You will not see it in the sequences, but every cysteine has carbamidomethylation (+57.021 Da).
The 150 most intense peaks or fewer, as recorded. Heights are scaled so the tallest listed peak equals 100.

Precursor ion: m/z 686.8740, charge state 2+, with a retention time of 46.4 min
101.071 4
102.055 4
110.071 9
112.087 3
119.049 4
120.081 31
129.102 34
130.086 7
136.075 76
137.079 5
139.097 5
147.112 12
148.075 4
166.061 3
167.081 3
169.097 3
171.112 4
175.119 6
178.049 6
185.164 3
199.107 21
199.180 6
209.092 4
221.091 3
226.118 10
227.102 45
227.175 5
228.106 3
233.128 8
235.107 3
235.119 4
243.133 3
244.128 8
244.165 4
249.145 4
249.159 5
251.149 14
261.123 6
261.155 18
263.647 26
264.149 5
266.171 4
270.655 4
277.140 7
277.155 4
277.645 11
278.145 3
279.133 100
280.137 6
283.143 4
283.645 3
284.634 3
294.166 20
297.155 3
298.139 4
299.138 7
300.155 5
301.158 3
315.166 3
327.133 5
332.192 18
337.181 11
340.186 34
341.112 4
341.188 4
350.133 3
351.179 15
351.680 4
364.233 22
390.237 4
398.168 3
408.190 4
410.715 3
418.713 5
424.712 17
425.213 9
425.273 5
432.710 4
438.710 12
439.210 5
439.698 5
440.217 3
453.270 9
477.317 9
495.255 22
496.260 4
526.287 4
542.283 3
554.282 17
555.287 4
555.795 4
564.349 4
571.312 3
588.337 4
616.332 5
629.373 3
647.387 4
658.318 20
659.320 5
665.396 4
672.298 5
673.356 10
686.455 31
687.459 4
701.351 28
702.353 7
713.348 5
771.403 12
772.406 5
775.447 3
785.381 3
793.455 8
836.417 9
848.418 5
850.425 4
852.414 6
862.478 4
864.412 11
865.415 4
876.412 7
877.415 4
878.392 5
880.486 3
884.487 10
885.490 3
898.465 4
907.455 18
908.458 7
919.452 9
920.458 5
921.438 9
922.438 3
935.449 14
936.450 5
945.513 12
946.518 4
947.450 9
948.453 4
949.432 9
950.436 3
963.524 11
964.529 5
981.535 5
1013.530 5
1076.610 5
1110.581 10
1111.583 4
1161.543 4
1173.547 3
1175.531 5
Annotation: 279.133 -> y2 +PY, 251.149 -> b2 +IH, 364.233 -> b3 +L, 477.317 -> b4 +I, 564.349 -> b5 +S, 665.396 -> b6 +T, 793.455 -> b7 +Q, 880.486 -> b8 +S, 981.535 -> b9 +T, 261.123 -> y2-H2O, 647.387 -> b6-H2O, 775.447 -> b7-H2O, 862.478 -> b8-H2O, 963.524 -> b9-H2O, 1076.610 -> b10-H2O, 101.071 -> imm(Q), 110.071 -> imm(H), 136.075 -> imm(Y), 137.079 -> imm(Y) isotope, 280.137 -> y2 isotope, 964.529 -> b9-H2O isotope
Ranking:
1. IHLISTQSTIPY | 99%
Theoretical neutral mass: 1371.7398 Da
Mass error: -4.6 ppm
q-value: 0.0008
Neutral mass: 1371.733 Da
Order not shown by the fragments: I1-H2, P11-Y12

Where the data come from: Protease: trypsin. The spectra were recorded on Q Exactive HF-X.